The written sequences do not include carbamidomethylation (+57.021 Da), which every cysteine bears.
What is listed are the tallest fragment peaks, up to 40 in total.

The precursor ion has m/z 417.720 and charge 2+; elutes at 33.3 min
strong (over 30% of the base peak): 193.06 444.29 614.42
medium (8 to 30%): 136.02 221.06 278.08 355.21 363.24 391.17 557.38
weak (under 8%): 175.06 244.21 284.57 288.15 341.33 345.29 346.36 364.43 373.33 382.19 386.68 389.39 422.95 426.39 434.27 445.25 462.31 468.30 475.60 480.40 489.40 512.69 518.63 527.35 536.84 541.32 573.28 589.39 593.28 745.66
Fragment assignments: 444.29 (y4+), 557.38 (y5+), 614.42 (y6+), 389.39 (y7++), 221.06 (b2+), 278.08 (b3+), 391.17 (b4+), 462.31 (b5+), 355.21 (y3-H2O+), 573.28 (b6-H2O+), 193.06 (a2+), 363.24 (a4+), 434.27 (a5+), 136.02 (imm Y), 445.25 (y4+ 13C)
Sequences that fit: {"GYGIAT[+27.9949]PK": 0.90}
PTMs: formylation on T6
Backbone bonds with an ion: 5 of 7
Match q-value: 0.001

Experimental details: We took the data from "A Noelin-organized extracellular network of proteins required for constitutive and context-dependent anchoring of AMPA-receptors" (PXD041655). Species listed for the study: Mus musculus and Rattus norvegicus. The sample was digested using trypsin. Note that fragmentation was by CID. Fragment m/z values are accurate only to about 0.5.